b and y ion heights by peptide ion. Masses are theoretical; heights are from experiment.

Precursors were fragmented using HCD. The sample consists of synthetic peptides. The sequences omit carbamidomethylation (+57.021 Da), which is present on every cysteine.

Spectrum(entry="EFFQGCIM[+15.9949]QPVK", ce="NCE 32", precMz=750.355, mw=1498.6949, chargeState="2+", mzs=[147.113, 246.181, 277.118, 343.234, 424.187, 446.225, 471.293, 538.765, 609.267, 612.299, 618.328, 731.412, 891.443, 948.464, 1076.523, 1223.591], intensities=[20, 5, 55, 61, 7, 2, 8, 3, 2, 3, 31, 20, 17, 100, 23, 13], annotation=["y1", "y2", "b2", "y3", "b3", "y7++", "y4", "y9++", "b5", "y10++", "y5", "y6", "y7", "y8", "y9", "y10"])

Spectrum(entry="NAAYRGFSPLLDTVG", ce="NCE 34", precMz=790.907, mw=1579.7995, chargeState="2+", mzs=[175.108, 186.087, 257.124, 276.155, 420.188, 434.209, 482.735, 504.266, 539.277, 576.289, 595.819, 633.310, 653.333, 703.857, 714.403, 753.391, 780.379, 867.411, 964.464, 1077.548, 1161.626, 1190.632, 1305.659, 1324.690, 1395.727, 1406.706], intensities=[21, 36, 18, 6, 1, 7, 39, 2, 20, 13, 11, 3, 3, 6, 3, 5, 25, 76, 4, 100, 2, 29, 28, 2, 2, 6], annotation=["y2", "b2", "b3", "y3", "b4", "b8++", "b9++", "y5", "b10++", "b5", "b11++", "b6", "b12++", "b13++", "y7", "b14++", "b7", "b8", "b9", "b10", "y11", "b11", "b12", "y12", "y13", "b13"])

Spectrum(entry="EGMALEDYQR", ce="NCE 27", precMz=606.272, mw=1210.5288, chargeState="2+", mzs=[175.119, 187.071, 303.178, 318.112, 389.149, 412.201, 447.719, 466.241, 502.233, 513.240, 541.750, 581.268, 710.310, 823.394, 894.432, 1025.472, 1082.494], intensities=[9, 18, 6, 19, 12, 4, 3, 18, 4, 3, 2, 37, 100, 73, 53, 5, 3], annotation=["y1", "b2", "y2", "b3", "b4", "y6++", "y7++", "y3", "b5", "y8++", "y9++", "y4", "y5", "y6", "y7", "y8", "y9"])

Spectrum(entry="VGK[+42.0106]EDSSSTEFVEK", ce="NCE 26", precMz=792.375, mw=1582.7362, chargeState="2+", mzs=[147.113, 157.097, 276.155, 327.203, 375.224, 456.245, 522.292, 571.272, 605.267, 651.335, 658.304, 714.330, 742.841, 745.336, 752.383, 832.368, 839.415, 926.447, 1013.479, 1062.459, 1128.505, 1209.527, 1257.548, 1308.595, 1427.654, 1437.638, 1484.675], intensities=[11, 2, 29, 86, 21, 30, 24, 18, 1, 10, 7, 61, 24, 4, 13, 1, 27, 39, 48, 6, 97, 9, 100, 6, 3, 3, 8], annotation=["y1", "b2", "y2", "b3", "y3", "b4", "y4", "b5", "b11++", "y5", "b6", "y12++", "y13++", "b7", "y6", "b8", "y7", "y8", "y9", "b10", "y10", "b11", "y11", "b12", "y12", "b13", "y13"])

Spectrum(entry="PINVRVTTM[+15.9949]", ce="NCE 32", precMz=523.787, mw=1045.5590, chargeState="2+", mzs=[166.053, 211.144, 267.101, 290.682, 325.187, 368.149, 390.740, 424.255, 441.264, 580.357, 623.318, 679.425, 722.387, 780.473, 836.429, 881.520, 949.514], intensities=[44, 30, 13, 1, 13, 2, 2, 2, 2, 7, 10, 4, 14, 11, 100, 10, 31], annotation=["y1", "b2", "y2", "b5++", "b3", "y3", "b7++", "b4", "b8++", "b5", "y5", "b6", "y6", "b7", "y7", "b8", "y8"])

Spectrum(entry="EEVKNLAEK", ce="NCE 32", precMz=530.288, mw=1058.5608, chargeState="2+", mzs=[147.113, 259.092, 276.155, 347.193, 401.245, 574.320, 600.299, 702.414, 784.420, 801.483, 913.463], intensities=[63, 67, 47, 30, 85, 74, 18, 100, 21, 63, 20], annotation=["y1", "b2", "y2", "y3", "y7++", "y5", "b5", "y6", "b7", "y7", "b8"])

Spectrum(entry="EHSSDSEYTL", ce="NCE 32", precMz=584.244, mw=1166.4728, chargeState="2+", mzs=[132.102, 233.150, 267.109, 354.141, 396.213, 441.173, 518.696, 556.200, 643.232, 772.274, 935.338, 1036.385], intensities=[38, 79, 39, 12, 5, 3, 3, 14, 20, 100, 55, 9], annotation=["y1", "y2", "b2", "b3", "y3", "b4", "b9++", "b5", "b6", "b7", "b8", "b9"])

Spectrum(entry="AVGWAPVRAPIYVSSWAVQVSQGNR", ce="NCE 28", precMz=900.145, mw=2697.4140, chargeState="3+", mzs=[171.113, 175.119, 228.134, 346.183, 414.214, 474.242, 485.251, 561.274, 641.359, 660.342, 690.893, 734.409, 788.401, 887.469, 906.483, 908.510, 958.506, 1107.593, 1118.647, 1143.111, 1144.586, 1205.637, 1231.618, 1264.661, 1281.710, 1318.650, 1380.779, 1417.718, 1467.811, 1554.843], intensities=[10, 20, 10, 25, 15, 25, 25, 90, 20, 65, 15, 5, 90, 100, 15, 10, 90, 25, 25, 20, 40, 5, 15, 15, 15, 25, 20, 5, 10, 15], annotation=["b2", "y1", "b3", "y3", "b4", "y4", "b5", "y5", "b12++", "y6", "b13++", "b14++", "y7", "y8", "b17++", "b9", "y9", "y20++", "b11", "y21++", "y10", "b23++", "y11", "y23++", "b12", "y12", "b13", "y13", "b14", "b15"])

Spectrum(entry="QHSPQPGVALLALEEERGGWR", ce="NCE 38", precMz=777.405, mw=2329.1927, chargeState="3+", mzs=[175.119, 266.125, 353.157, 380.696, 450.210, 475.241, 509.739, 601.799, 631.342, 658.341, 714.883, 750.402, 760.385, 799.936, 828.447, 876.973, 889.427, 989.529, 1033.045, 1202.591, 1315.675, 1499.797, 1752.939], intensities=[43, 38, 12, 8, 6, 17, 4, 6, 9, 6, 9, 15, 13, 9, 13, 100, 7, 47, 24, 6, 8, 7, 9], annotation=["y1", "b2", "b3", "y6++", "b4", "y4", "y8++", "y10++", "y5", "y11++", "y12++", "y13++", "y6", "y14++", "y15++", "y16++", "y7", "y18++", "y19++", "y10", "y11", "y13", "y16"])

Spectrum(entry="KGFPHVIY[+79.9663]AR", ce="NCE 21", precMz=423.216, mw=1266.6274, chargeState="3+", mzs=[175.119, 246.156, 284.156, 301.639, 333.690, 351.173, 390.232, 419.702, 430.245, 468.229, 489.186, 511.747, 541.763, 567.304, 570.273, 602.270, 666.372, 701.338], intensities=[1, 2, 30, 3, 19, 18, 3, 6, 5, 35, 23, 1, 5, 31, 100, 61, 1, 27], annotation=["y1", "y2", "b5++", "y4++", "b6++", "y5++", "b7++", "y6++", "b4", "y7++", "y3", "b8++", "y8++", "b5", "y9++", "y4", "b6", "y5"])

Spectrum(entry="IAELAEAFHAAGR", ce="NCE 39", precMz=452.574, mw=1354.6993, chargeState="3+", mzs=[175.119, 185.128, 232.140, 256.140, 303.178, 314.171, 329.675, 365.193, 374.215, 429.714, 465.233, 511.274, 521.775, 658.342, 729.379, 858.422, 929.459, 1042.543], intensities=[29, 100, 16, 76, 35, 45, 18, 18, 78, 8, 14, 56, 3, 31, 38, 31, 36, 8], annotation=["y1", "b2", "y2", "y5++", "y3", "b3", "y6++", "y7++", "y4", "y8++", "y9++", "y5", "y10++", "y6", "y7", "y8", "y9", "y10"])

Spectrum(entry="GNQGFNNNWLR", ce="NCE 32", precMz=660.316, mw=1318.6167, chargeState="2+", mzs=[172.072, 175.119, 288.203, 300.130, 357.152, 474.282, 504.220, 574.783, 588.325, 702.368, 816.411, 963.480, 1020.501, 1148.560], intensities=[23, 40, 30, 8, 6, 22, 2, 1, 21, 32, 68, 34, 100, 11], annotation=["b2", "y1", "y2", "b3", "b4", "y3", "b5", "y9++", "y4", "y5", "y6", "y7", "y8", "y9"])

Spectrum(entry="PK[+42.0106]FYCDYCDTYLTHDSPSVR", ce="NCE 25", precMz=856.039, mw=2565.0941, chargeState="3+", mzs=[175.119, 268.166, 399.199, 415.234, 545.304, 578.297, 638.320, 660.331, 695.833, 696.765, 797.390, 857.380, 898.438, 914.894, 994.909, 1011.406, 1076.441, 1149.975, 1235.028], intensities=[4, 36, 9, 21, 20, 5, 23, 6, 6, 7, 17, 8, 21, 7, 17, 19, 35, 100, 10], annotation=["y1", "b2", "y7++", "b3", "y5", "b4", "y11++", "y6", "y12++", "b10++", "y7", "y14++", "y8", "y15++", "y16++", "b15++", "y17++", "y18++", "y19++"])

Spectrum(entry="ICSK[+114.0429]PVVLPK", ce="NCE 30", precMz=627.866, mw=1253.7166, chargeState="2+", mzs=[147.113, 244.166, 274.122, 357.250, 361.154, 447.792, 456.318, 491.308, 571.324, 603.292, 652.439, 894.577, 898.482, 981.609, 1011.566, 1141.640], intensities=[13, 100, 37, 24, 3, 5, 8, 7, 63, 8, 74, 10, 21, 70, 23, 12], annotation=["y1", "y2", "b2", "y3", "b3", "y7++", "y4", "y8++", "y9++", "b4", "y6", "y7", "b7", "y8", "b8", "y9"])